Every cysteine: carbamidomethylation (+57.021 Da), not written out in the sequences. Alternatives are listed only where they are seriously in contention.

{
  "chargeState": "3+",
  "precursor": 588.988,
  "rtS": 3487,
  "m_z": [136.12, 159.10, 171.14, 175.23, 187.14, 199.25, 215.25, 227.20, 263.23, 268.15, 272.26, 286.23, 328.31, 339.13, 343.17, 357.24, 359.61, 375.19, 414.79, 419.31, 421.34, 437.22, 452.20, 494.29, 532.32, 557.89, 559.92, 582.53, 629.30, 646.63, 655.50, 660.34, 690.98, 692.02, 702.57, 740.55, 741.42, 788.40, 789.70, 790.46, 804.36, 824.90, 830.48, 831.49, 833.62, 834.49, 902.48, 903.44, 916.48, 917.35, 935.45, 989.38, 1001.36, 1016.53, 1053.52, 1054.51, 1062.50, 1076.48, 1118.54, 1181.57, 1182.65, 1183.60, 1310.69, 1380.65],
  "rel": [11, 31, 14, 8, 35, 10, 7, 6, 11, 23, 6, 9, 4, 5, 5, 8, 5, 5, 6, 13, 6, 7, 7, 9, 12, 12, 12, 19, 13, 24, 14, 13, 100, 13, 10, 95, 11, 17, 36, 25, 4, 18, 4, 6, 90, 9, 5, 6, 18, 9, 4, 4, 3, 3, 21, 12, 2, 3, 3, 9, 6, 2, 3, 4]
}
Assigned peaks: a_2 159.10, b_2 187.14, y_2 263.23, b_3-H2O 268.15, b_3 286.23, y_3 419.31, y_10+++ 437.22, y_12+++ 494.29, y_4 532.32, y_10++ 655.50, y_5 660.34, y_11++ 690.98, y_12++ 740.55, y_6 788.40, y_13++ 789.70, y_14-NH3++ or y_14-H2O++ 824.90, b_8-H2O 831.49, y_14++ 833.62, y_7 916.48, y_7 M+1 917.35, y_8 1053.52, y_8 M+1 1054.51, y_9 1181.57, y_9 M+1 1182.65, y_11 1380.65
Match: VSVVAQQHQQQLRPF, 0.99
Modified residues: none
Formula: C78H125N25O22
Calculated monoisotopic mass: 1763.9431 Da
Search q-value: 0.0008
Measured neutral mass: 1763.942 Da
Peptide ends: one end was not made by the enzyme

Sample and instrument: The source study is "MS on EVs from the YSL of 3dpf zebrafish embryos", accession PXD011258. Sample species: Danio rerio. Conditions of this sample: material: extracellular vesicles. Cleavage enzyme: trypsin. Instrument: LTQ Orbitrap (fragmentation by HCD). Fragments were measured at unit resolution, so match them within 0.5 m/z.